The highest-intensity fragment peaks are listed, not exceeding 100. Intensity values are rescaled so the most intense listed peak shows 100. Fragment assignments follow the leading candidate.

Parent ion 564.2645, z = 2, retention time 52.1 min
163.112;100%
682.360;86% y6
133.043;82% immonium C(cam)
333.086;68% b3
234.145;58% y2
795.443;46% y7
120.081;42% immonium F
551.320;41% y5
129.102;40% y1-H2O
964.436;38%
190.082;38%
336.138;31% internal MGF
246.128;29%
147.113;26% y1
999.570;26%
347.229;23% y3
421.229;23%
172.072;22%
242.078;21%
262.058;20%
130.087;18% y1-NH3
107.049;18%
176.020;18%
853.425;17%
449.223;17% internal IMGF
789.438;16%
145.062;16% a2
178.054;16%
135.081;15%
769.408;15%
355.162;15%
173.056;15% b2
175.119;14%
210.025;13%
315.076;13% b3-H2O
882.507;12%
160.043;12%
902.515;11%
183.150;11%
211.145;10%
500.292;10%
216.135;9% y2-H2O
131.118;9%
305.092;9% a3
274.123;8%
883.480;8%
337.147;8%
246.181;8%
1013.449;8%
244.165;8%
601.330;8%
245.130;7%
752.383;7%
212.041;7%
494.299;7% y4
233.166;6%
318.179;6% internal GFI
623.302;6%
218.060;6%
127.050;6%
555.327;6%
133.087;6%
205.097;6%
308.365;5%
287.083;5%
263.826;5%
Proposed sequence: DGC(cam)IMGFISK - 0.99
Molecular formula: C48H78N12O15S2 | Share of listed intensity explained: 49% | From protein: Signal transducer and activator of transcription 1-alpha/beta (STAT1, P42224) | Location: 575-584 | Organism: Homo sapiens | Order not fixed by the main ion series: D1-G2

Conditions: Digest: trypsin. Fragment spectra were generated by HCD and measured on Q Exactive.